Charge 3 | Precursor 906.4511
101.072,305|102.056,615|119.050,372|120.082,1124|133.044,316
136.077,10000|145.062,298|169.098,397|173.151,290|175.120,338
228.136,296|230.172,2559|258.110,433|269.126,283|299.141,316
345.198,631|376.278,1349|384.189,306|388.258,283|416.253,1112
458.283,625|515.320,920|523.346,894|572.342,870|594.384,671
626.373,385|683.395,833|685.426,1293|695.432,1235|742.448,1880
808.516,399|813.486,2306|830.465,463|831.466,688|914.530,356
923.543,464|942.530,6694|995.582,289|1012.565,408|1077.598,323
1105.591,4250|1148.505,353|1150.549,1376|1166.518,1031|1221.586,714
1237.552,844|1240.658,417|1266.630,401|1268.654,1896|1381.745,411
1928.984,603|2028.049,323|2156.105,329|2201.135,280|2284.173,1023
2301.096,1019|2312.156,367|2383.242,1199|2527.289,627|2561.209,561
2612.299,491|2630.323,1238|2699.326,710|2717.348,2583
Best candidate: unassigned
Neutral mass: 2716.331 Da

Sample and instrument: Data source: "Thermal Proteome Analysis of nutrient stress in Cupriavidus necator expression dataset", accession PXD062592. The sample was prepared from Cupriavidus necator H16. The sample: strain: H16; material: cells. Digestion was done with trypsin. The instrument was Q Exactive. Where isotope peaks gave a fragment's charge, it was converted to its singly charged m/z.